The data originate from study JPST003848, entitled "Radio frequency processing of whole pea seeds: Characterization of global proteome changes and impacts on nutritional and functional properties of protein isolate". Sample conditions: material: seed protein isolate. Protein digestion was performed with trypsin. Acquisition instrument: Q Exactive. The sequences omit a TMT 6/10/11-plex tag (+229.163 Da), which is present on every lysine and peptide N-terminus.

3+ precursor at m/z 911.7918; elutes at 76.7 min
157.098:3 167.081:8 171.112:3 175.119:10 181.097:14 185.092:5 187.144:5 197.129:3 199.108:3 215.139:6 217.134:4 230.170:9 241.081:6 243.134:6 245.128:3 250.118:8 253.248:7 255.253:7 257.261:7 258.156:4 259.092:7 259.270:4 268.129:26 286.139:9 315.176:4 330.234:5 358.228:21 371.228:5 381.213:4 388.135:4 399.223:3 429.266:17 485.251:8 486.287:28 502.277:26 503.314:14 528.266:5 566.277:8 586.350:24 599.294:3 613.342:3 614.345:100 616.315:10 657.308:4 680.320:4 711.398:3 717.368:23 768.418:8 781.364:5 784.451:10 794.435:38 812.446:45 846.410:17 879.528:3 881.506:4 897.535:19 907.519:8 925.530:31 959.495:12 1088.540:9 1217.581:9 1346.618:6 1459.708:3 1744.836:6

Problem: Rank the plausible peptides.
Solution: QAGQPTIPSTIEEELETNPFM(+15.99)R
Estimated probability: 99%

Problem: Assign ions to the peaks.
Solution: internal-PS-CO at 157.098 | internal-PS-H2O at 167.081 | internal-PT-CO at 171.112 | y1 at 175.119 | internal-PT-H2O at 181.097 | internal-PS at 185.092 | internal-TI-CO at 187.144 | internal-TI-H2O at 197.129 | internal-PT at 199.108 | internal-TI at 215.139 | internal-PF-CO at 217.134 | whole tag at 230.170 | internal-EE-H2O at 241.081 | internal-IE at 243.134 | internal-PF at 245.128 | y2-CH4SO at 258.156 | internal-EE at 259.092 | internal-PST-H2O at 268.129 | internal-PST at 286.139 | a1 at 330.234 | b1 at 358.228 | internal-EEE at 388.135 | internal-TIPS at 399.223 | b2 at 429.266 | b3 at 486.287 | y4-CH4SO at 502.277 | internal-PSTIE at 528.266 | y4 at 566.277 | a4 at 586.350 | b4 at 614.345 | y5-CH4SO at 616.315 | internal-PSTIEE at 657.308 | y5 at 680.320 | b5 at 711.398 | y6-CH4SO at 717.368 | y6 at 781.364 | a6 at 784.451 | b6-H2O at 794.435 | b6 at 812.446 | y7-CH4SO at 846.410 | a7 at 897.535 | b7-H2O at 907.519 | b7 at 925.530 | y8-CH4SO at 959.495 | y9-CH4SO at 1088.540 | y10-CH4SO at 1217.581 | y11-CH4SO at 1346.618 | y12-CH4SO at 1459.708 | y15-CH4SO at 1744.836

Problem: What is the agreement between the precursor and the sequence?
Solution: Error +0.2 ppm vs. calculated m/z 911.7916.

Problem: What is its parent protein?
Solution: hydroxyacylglutathione hydrolase (KIW84_021973, A0A9D5B4P6, Pisum sativum), residues 206 to 227.

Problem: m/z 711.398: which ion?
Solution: You are looking at b5 at m/z 711.398, which corresponds to the first 5 residues (QAGQP), charge 1+.